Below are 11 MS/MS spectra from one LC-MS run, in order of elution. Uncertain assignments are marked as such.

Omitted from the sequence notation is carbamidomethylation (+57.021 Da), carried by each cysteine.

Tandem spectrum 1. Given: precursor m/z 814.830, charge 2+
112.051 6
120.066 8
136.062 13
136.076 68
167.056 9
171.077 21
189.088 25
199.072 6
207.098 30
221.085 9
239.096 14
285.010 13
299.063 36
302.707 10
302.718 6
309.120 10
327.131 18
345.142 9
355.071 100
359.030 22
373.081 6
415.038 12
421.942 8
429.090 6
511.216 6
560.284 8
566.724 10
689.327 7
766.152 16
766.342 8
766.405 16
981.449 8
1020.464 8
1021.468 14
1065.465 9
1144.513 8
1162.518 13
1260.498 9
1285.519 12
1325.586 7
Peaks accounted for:
y1 +T: 120.066
y2 +S: 207.098
y10: 1020.464
b3 +ESQ: 345.142
b2-H2O: 199.072
b3-H2O: 327.131
b5-H3PO4: 511.216
a2: 189.088
imm. Y: 136.076
First choice: ESQPS(+79.97)PPAQEAGYST, probability 0.85 / something else, probability 0.15
PTMs: phosphorylation on S5 | From protein: Microtubule-associated protein 2 (MAP2, P11137) | Measured neutral mass: 1627.645 Da

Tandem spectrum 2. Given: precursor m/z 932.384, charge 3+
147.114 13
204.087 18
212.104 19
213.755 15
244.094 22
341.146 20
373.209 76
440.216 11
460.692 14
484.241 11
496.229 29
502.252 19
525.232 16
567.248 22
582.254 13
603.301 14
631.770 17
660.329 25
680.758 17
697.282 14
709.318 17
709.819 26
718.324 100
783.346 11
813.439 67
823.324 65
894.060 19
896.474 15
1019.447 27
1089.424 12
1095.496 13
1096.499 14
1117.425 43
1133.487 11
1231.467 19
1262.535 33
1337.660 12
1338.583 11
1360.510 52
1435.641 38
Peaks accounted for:
y1 +K: 147.114
y3 +PE: 373.209
y4 +E: 502.252
y5 +T: 603.301
y7 +PL: 813.439
y9 +TT(+79.97): 1095.496
y11 +NE: 1338.583
y12 +P: 1435.641
y12^2: 718.324
b10: 1117.425
b11 +N: 1231.467
b12 +E: 1360.510
b12^2: 680.758
y4-H2O: 484.241
y8-H3PO4: 896.474
y12-H3PO4: 1337.660
y12-H2O^2: 709.318
b8-H3PO4: 823.324
b9-H3PO4^2: 460.692
b10-H3PO4: 1019.447
b11-H3PO4: 1133.487
b11-H3PO4^2: 567.248
b12-H3PO4: 1262.535
b12-H3PO4^2: 631.770
a10: 1089.424
PN internal: 212.104
NE internal: 244.094
NEP internal: 341.146
PVNE internal: 440.216
y12-H2O^2+i: 709.819
y9+i: 1096.499
First choice: VT(+79.97)N(+0.98)HEDGSPVNEPNETT(+79.97)PLTEPEK, probability 0.90
PTMs: phosphorylation on T2, deamidation on N3 and phosphorylation on T17 | From protein: Neural cell adhesion molecule 2 (NCAM2, O15394) | Measured neutral mass: 2794.130 Da

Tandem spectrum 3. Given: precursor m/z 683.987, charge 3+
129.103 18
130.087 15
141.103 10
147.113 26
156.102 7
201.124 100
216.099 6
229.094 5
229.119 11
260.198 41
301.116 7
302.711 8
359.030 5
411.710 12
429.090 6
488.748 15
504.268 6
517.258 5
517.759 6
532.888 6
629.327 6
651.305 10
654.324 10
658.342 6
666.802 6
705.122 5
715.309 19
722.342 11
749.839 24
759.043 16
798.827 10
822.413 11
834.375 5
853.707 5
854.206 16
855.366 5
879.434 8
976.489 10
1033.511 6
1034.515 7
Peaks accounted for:
y6: 654.324
y8 +PA: 822.413
y8^2: 411.710
y9 +G: 879.434
y10 +P: 976.489
y10^2: 488.748
y11 +G: 1033.511
y11^2: 517.258
b2 +SQ: 216.099
y11^2+i: 517.759
y11+i: 1034.515
First choice: SQPS(+79.97)PQAGLAGPGPAGYSTAR, probability 0.85 / something else, probability 0.15
PTMs: phosphorylation on S4 | From protein: Synaptojanin-1 (SYNJ1, O43426) | Measured neutral mass: 2048.939 Da

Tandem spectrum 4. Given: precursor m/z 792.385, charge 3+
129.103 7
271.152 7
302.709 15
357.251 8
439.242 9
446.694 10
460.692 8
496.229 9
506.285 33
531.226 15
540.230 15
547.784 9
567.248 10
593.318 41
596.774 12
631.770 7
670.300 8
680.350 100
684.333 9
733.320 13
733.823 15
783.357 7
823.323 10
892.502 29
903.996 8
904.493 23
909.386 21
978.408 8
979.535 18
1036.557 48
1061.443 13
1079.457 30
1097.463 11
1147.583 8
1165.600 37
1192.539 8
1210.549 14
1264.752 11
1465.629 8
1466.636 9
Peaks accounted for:
y4: 506.285
y5 +S: 593.318
y6 +S: 680.350
y8 +VI: 892.502
y9 +S: 979.535
y10 +G: 1036.557
y11 +E: 1165.600
b2 +RN: 271.152
b8: 909.386
b10 +ST: 1097.463
b11 +I: 1210.549
b12^2 +E: 670.300
y11-H2O: 1147.583
b4-H3PO4: 439.242
b9-H2O: 978.408
b10-H2O: 1079.457
b10-H2O^2: 540.230
b11-H2O: 1192.539
b11-H2O^2: 596.774
b14-H2O: 1465.629
b14-H2O^2: 733.320
b14-H2O^2+i: 733.823
b14-H2O+i: 1466.636
First choice: RNS(+79.97)VGSLDSTIEGSVISSPRPH, probability 0.80 / RNSVGS(+79.97)LDSTIEGSVISSPRPH, probability 0.15
The fragments leave the site open.
From protein: IQ motif and SEC7 domain-containing protein 2 (IQSEC2, Q5JU85) | Measured neutral mass: 2374.133 Da

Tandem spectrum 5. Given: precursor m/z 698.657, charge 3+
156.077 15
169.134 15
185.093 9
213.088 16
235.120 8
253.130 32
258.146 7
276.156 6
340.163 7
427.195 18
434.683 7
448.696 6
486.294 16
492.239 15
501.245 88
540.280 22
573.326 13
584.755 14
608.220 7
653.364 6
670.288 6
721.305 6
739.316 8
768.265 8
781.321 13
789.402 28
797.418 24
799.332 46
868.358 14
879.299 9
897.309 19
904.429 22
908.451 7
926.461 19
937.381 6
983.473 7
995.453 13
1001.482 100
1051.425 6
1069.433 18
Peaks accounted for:
y1 +H: 156.077
y2 +P: 253.130
y3 +S: 340.163
y4 +S: 427.195
y5 +I: 540.280
y6 +I: 653.364
y8 +GS: 797.418
y9 +E: 926.461
b7: 739.316
b8 +E: 868.358
b8^2: 434.683
b10 +SN: 1069.433
b11^2 +V: 584.755
b14^2 +EGS: 721.305
y2-H2O: 235.120
y9-H2O: 908.451
b6-H2O: 608.220
b9-H2O: 937.381
b10-H2O: 1051.425
GSL internal: 258.146
First choice: RSS(+79.97)AGSLESNVEGSIISSPH, probability 0.45 / RS(+79.97)SAGSLESNVEGSIISSPH, probability 0.40 / RSSAGS(+79.97)LESNVEGSIISSPH, probability 0.10
The fragments leave the site open.
From protein: Isoform 3 of IQ motif and SEC7 domain-containing protein 1 (IQSEC1, Q6DN90-3) | Measured neutral mass: 2092.949 Da

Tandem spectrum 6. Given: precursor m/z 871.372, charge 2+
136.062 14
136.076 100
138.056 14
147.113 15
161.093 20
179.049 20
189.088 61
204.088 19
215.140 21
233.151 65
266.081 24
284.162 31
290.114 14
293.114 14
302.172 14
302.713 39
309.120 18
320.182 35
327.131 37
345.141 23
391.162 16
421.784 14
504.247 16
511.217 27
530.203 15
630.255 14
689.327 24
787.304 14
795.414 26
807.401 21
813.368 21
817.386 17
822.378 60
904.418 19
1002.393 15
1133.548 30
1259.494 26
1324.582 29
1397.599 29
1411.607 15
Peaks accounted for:
y2 +TL: 233.151
y3 +S: 320.182
y11: 1133.548
y13 +PS(+79.97): 1397.599
b3 +ESQ: 345.141
b9: 1002.393
b12 +EAG: 1259.494
y2-H2O: 215.140
y3-H2O: 302.172
b3-H2O: 327.131
b5-H3PO4: 511.217
b9-H3PO4: 904.418
b13-H3PO4: 1324.582
b14-H3PO4: 1411.607
a2: 189.088
prec-H3PO4^2: 822.378
PS(+79.97)PPA internal: 530.203
imm. Y: 136.076
First choice: ESQPS(+79.97)PPAQEAGYSTL, probability 0.85 / something else, probability 0.15
PTMs: phosphorylation on S5 | From protein: Microtubule-associated protein 2 (MAP2, P11137) | Measured neutral mass: 1740.729 Da

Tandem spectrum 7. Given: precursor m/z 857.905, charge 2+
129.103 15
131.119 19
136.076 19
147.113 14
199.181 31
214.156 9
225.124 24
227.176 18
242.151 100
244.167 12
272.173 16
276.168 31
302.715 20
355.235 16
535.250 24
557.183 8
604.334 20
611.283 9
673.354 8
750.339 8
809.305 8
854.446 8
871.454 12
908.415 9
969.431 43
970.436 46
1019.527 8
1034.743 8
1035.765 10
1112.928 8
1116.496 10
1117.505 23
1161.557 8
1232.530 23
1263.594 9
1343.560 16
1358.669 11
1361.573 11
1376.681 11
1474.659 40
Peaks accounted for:
y1 +K: 147.113
y6: 604.334
y9 +PTS(+79.97): 969.431
y10 +F: 1116.496
b2 +IQ: 242.151
b3 +L: 355.235
y1-H2O: 129.103
y7-H3PO4: 673.354
y9-H3PO4: 871.454
b2-NH3: 225.124
a2: 214.156
y9+i: 970.436
First choice: IQLEDFPTS(+79.97)PTSTAK, probability 0.90
PTMs: phosphorylation on S9 | From protein: Bridge-like lipid transfer protein family member 1 (BLTP1, Q2LD37) | Measured neutral mass: 1713.795 Da

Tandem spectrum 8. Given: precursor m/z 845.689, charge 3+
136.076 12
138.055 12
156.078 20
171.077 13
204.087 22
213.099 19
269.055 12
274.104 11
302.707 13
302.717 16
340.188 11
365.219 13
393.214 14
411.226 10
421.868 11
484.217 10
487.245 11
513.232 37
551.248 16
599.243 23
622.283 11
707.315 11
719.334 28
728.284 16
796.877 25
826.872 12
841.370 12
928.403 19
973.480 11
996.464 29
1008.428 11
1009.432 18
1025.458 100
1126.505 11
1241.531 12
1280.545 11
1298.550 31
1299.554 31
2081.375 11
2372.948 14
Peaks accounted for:
y1 +H: 156.078
y2 +G: 213.099
y5 +EAA: 484.217
y6 +D: 599.243
y7 +E: 728.284
y8 +L: 841.370
y9 +S: 928.403
y10 +P: 1025.458
y10^2: 513.232
y11 +T: 1126.505
y12 +D: 1241.531
y13 +G: 1298.550
b2 +ST(+79.97): 269.055
y13-H2O: 1280.545
b2-H3PO4: 171.077
GDT internal: 274.104
y13+i: 1299.554
First choice: ST(+79.97)PTAEAEEAGIGDTPSLEDEAAGH, probability 0.70 / S(+79.97)TPTAEAEEAGIGDTPSLEDEAAGH, probability 0.25
The fragments leave the site open.
From protein: Isoform Tau-B of Microtubule-associated protein tau (MAPT, P10636-4) | Measured neutral mass: 2534.045 Da

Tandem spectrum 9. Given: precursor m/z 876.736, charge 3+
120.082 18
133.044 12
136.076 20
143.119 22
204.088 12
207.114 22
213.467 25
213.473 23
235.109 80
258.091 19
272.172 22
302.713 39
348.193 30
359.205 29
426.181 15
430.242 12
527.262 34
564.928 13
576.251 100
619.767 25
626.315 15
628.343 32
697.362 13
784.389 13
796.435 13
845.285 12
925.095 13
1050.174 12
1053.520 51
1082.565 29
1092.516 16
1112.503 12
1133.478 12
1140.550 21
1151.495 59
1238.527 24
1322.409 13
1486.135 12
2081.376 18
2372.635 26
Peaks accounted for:
y2 +PR: 272.172
y3 +S: 359.205
y4 +A: 430.242
y6 +PT: 628.343
y10: 1151.495
y10^2: 576.251
y11 +S: 1238.527
y11^2: 619.767
b2 +AY: 235.109
b3 +L: 348.193
y7-H3PO4: 697.362
y8-H3PO4: 796.435
y10-H3PO4: 1053.520
y10-H2O: 1133.478
y10-H3PO4^2: 527.262
y11-H3PO4: 1140.550
a2: 207.114
PC internal: 258.091
imm. C(cam): 133.044
imm. Y: 136.076
First choice: AYLPSIGGVDASCVSPCVS(+79.97)PTASPR, probability 0.90
PTMs: phosphorylation on S19 | From protein: Gamma-aminobutyric acid type B receptor subunit 2 (GABBR2, O75899) | Measured neutral mass: 2627.186 Da

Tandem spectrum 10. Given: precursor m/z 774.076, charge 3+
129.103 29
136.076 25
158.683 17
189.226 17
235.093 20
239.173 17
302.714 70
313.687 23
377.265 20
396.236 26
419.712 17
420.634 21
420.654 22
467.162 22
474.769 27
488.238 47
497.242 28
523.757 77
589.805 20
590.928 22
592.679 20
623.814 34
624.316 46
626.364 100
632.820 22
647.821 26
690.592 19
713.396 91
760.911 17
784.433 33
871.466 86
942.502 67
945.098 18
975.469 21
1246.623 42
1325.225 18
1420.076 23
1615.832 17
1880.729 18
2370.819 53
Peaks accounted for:
y6: 626.364
y6^2: 313.687
y7 +S: 713.396
y8 +A: 784.433
y9 +S: 871.466
y10 +A: 942.502
b9^2: 497.242
b12^2 +ALS: 632.820
b4-H3PO4: 396.236
b9-H2O: 975.469
b9-H2O^2: 488.238
b10-H2O^2: 523.757
b12-H2O: 1246.623
b12-H2O^2: 623.814
b12-H2O^2+i: 624.316
First choice: RGS(+79.97)IPTSLTALSLASASPPLSGR at M+1, probability 0.65 / RGSIPTS(+79.97)LTALSLASASPPLSGR at M+1, probability 0.15 / RGSIPT(+79.97)SLTALSLASASPPLSGR at M+1, probability 0.05
The fragments leave the site open.
From protein: Liprin-alpha-4 (PPFIA4, O75335) | Measured neutral mass: 2319.206 Da (M+1 peak)

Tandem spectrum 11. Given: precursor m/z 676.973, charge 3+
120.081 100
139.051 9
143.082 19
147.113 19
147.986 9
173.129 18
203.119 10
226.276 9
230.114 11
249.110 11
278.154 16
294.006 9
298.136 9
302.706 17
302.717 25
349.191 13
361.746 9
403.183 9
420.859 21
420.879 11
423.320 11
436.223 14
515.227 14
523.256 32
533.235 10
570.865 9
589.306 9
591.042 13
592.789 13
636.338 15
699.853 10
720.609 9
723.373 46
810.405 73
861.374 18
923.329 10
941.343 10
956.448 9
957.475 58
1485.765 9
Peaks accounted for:
y1 +K: 147.113
y2 +M: 278.154
y3 +A: 349.191
y4 +S: 436.223
y5 +S: 523.256
y6 +L: 636.338
y7 +S: 723.373
y8 +S: 810.405
y9 +F: 957.475
y14^2: 699.853
b2 +AA: 143.082
b3 +S: 230.114
b6-H3PO4: 533.235
b10-H3PO4: 861.374
b10-H2O: 941.343
imm. F: 120.081
First choice: AASFSS(+79.97)PGSSLFSSLSSAMK, probability 0.75 / AASFS(+79.97)SPGSSLFSSLSSAMK, probability 0.25
The fragments leave the site open.
From protein: Synapsin-3 (SYN3, O14994) | Measured neutral mass: 2027.897 Da

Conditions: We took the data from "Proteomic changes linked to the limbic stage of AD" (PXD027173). The sample was obtained from Homo sapiens. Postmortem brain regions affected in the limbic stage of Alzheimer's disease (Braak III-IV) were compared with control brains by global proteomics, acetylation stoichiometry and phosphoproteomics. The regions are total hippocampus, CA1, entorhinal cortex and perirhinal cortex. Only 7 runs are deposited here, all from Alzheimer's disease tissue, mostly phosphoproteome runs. Sample details: material: brain tissue, perirhinal cortex; clinical group: Alzheimer's disease (Braak stage III-IV); extract: Fe(III)-IMAC phosphopeptide enrichment. Protease used: trypsin. The instrument in this experiment was Q Exactive HF; ions were fragmented by HCD.